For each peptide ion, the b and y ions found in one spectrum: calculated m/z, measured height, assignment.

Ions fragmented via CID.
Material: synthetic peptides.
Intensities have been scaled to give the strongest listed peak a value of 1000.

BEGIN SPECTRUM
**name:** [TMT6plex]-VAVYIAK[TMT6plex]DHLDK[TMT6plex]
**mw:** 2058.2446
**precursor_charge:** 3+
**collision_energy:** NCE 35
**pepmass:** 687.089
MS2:
329.239   130 = b1
376.276   610 = y1
400.276   180 = b2
491.303   180 = y2
499.344   160 = b3
602.397   340 = b7^2
604.387   190 = y3
607.369   100 = y6^2
642.887   190 = y7^2
659.910   1000 = b8^2
662.407   140 = b4
699.429   80 = y8^2
728.440   210 = b9^2
741.446   610 = y4
775.492   100 = b5
780.961   260 = y9^2
784.982   100 = b10^2
830.495   300 = y10^2
842.495   900 = b11^2
846.529   100 = b6
856.473   130 = y5
866.014   340 = y11^2
1213.730   20 = y6
1284.768   30 = y7
1318.813   30 = b8
END SPECTRUM

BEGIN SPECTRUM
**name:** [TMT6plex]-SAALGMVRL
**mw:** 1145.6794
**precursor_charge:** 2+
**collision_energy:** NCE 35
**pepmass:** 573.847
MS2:
288.203   40 = y2
317.202   160 = b1
344.712   10 = y6^2
387.271   50 = y3
388.239   150 = b2
415.749   50 = y8^2
459.276   470 = b3
508.300   1000 = b8^2
629.382   440 = b5
688.417   150 = y6
759.455   210 = y7
760.422   740 = b6
830.492   260 = y8
859.491   370 = b7
END SPECTRUM

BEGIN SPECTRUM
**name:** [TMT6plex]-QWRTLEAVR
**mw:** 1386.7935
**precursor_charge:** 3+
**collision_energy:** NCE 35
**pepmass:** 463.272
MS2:
175.119   310 = y1
274.187   30 = y2
294.179   10 = y5^2
345.224   330 = y3
350.708   360 = b3^2
358.229   210 = b1
401.232   60 = b4^2
422.754   30 = y7^2
457.774   20 = b5^2
474.267   280 = y4
515.793   140 = y8^2
522.295   860 = b6^2
544.308   220 = b2
557.814   860 = b7^2
587.351   220 = y5
607.348   1000 = b8^2
688.399   310 = y6
1114.621   60 = b7
END SPECTRUM

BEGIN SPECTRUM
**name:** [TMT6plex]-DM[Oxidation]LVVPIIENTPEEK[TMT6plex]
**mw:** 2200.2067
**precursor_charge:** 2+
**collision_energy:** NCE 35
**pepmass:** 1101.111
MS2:
345.197   163 = b1
376.276   204 = y1
492.233   20 = b2
505.318   41 = y2
605.317   61 = b3
699.888   20 = y10^2
704.385   265 = b4
731.414   245 = y4
803.453   449 = b5
832.461   82 = y5
855.498   184 = y13^2
900.506   61 = b6
929.016   102 = y14^2
946.504   184 = y6
1013.590   122 = b7
1075.547   143 = y7
1126.674   41 = b8
1188.631   102 = y8
1255.717   20 = b9
1398.768   1000 = y10
1470.807   61 = b11
1497.836   163 = y11
1596.905   61 = y12
1825.945   41 = b14
1857.024   20 = y14
END SPECTRUM

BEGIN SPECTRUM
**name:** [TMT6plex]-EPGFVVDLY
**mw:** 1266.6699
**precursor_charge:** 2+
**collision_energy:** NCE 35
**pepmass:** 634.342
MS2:
295.165   95 = y2
359.213   286 = b1
410.192   143 = y3
509.261   95 = y4
608.329   95 = y5
660.355   191 = b4
759.424   476 = b5
858.492   381 = b6
909.472   191 = y8
973.519   1000 = b7
1086.603   95 = b8
END SPECTRUM

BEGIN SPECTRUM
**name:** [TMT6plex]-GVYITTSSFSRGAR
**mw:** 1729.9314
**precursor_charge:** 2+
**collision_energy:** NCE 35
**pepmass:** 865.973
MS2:
287.192   108 = b1
303.178   81 = y3
386.260   351 = b2
546.311   54 = y5
549.323   622 = b3
662.407   514 = b4
673.347   81 = y12^2
693.379   81 = y6
714.888   297 = b11^2
722.881   54 = y13^2
743.399   135 = b12^2
763.455   324 = b5
778.917   1000 = b13^2
780.411   27 = y7
951.535   189 = b7
968.491   189 = y9
1038.567   81 = b8
1069.538   216 = y10
1182.623   108 = y11
1185.635   81 = b9
1272.667   81 = b10
1345.686   108 = y12
1428.768   135 = b11
1485.790   54 = b12
1556.827   324 = b13
END SPECTRUM

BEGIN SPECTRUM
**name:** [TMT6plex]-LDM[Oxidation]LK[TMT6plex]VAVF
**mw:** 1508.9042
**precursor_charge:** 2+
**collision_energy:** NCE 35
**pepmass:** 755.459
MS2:
343.254   84 = b1
435.260   11 = y4
458.281   389 = b2
538.333   179 = b5^2
587.867   232 = b6^2
605.317   32 = b3
623.386   684 = b7^2
672.920   1000 = b8^2
718.401   42 = b4
792.518   63 = y5
905.602   42 = y6
1052.638   189 = y7
1075.659   11 = b5
1167.665   63 = y8
END SPECTRUM